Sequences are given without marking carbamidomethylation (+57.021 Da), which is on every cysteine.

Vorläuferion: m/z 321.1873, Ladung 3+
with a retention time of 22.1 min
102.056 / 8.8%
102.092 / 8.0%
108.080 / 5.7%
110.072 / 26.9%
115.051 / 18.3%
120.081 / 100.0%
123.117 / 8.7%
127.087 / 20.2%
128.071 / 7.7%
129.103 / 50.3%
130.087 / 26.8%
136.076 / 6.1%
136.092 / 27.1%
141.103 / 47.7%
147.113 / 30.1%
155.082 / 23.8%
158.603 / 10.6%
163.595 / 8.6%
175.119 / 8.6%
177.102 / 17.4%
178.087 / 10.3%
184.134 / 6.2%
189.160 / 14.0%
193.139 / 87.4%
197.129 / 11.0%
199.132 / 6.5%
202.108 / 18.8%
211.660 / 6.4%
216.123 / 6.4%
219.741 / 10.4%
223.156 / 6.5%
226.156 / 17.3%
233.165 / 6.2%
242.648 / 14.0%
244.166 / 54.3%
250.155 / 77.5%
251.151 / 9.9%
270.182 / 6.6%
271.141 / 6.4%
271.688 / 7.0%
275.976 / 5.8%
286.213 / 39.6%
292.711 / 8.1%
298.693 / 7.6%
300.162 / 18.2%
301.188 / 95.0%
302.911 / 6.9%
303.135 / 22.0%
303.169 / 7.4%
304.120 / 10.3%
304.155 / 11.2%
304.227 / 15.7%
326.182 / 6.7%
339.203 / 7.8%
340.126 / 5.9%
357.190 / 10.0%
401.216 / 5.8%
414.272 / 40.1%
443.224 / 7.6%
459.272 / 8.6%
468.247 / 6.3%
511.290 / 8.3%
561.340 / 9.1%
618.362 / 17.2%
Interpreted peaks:
147.11,y_1
244.17,y_2
301.19,y_3
414.27,y_4
561.34,y_5
618.36,y_6
401.22,b_3
129.10,y_1-H2O
130.09,y_1-NH3
226.16,y_2-H2O
326.18,b_2-H2O
163.60,b_2-H2O++
120.08,Imm-F
Possible peptides: {"K[+114.0429]TGFIGPK": "99%"}
Calculated mass: 960.5393 Da | Mass error: +0.8 ppm | Bond coverage: 6 of 7 | Protein: Solute carrier family 35 member G1 (SLC35G1, Q2M3R5) | Order taken from the database: K1-T2

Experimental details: The sample material stems from Homo sapiens. The sample: strain: U2OS; material: cells; treatment: MG132 (proteasome inhibitor); dose: 10 µM; time: 4 h; medium: DMEM with 10% fetal bovine serum; extract: diGly (K-ε-GG) antibody enrichment; fraction: pool P2. Digestion was done with trypsin. Fragmentation: HCD; instrument: Q Exactive.